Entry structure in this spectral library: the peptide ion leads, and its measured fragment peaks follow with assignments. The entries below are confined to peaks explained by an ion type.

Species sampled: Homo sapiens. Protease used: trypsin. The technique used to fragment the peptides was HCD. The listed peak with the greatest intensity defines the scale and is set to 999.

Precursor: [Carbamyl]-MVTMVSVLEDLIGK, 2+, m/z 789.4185
102.056 49 imm E
104.053 213 imm M
129.103 141 y1-H2O
130.086 40 y1-NH3
147.059 248 a1
147.113 149 y1
175.054 810 b1
201.123 74 int VT
204.135 347 y2
205.100 42 int TM-CO
233.096 158 int TM
243.133 58 int LE
274.122 361 b2
314.154 197 int VTM-H2O
317.217 68 y3
332.163 55 int VTM
357.158 999 b3-H2O
375.171 558 b3
430.305 52 y4
457.225 42 int VLED
471.245 50 int LEDL
488.201 425 b4-H2O
506.209 263 b4
545.330 77 y5
605.279 195 b5
657.347 147 y6-NH3
674.366 219 y6
787.451 251 y7
886.521 170 y8
973.555 606 y9
1072.620 534 y10
1203.658 61 y11
1304.712 230 y12
Assignment confidence: 0.99